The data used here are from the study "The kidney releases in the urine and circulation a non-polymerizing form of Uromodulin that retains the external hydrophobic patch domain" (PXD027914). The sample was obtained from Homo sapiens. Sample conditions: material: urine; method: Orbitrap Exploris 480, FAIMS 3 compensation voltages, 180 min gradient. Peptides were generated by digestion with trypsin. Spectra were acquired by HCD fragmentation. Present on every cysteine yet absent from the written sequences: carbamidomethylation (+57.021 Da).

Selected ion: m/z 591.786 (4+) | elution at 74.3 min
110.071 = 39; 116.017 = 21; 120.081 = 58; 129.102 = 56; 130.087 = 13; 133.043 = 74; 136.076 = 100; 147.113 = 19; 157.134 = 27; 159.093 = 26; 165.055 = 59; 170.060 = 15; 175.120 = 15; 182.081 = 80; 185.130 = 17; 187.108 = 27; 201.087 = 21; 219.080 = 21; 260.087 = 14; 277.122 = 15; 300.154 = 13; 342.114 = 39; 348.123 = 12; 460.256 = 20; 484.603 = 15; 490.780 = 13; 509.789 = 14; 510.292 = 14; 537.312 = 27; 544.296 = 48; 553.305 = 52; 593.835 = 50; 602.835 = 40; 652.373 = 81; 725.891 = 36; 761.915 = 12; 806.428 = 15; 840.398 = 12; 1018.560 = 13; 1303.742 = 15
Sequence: LAGKPTHVN[Deamidated]VSVVM[Oxidation]AEVDGTCY
Probability correct: 80%
Peak annotations: 182.081: y1+, 342.114: y2+, 185.130: b2+, 460.256: b9++, 1018.560: b10+, 509.789: b10++, 553.305: b11++, 602.835: b12++, 1303.742: b13+, 652.373: b13++, 725.891: b14++, 544.296: b11-H2O++, 593.835: b12-H2O++, 157.134: a2+, 187.108: int. VS, 201.087: int. AE, 219.080: int. M[Oxidation]A, 300.154: int. AEV, 348.123: int. M[Oxidation]AE, 110.071: imm. H, 133.043: imm. C(cam), 136.076: imm. Y, 510.292: b10++ M+1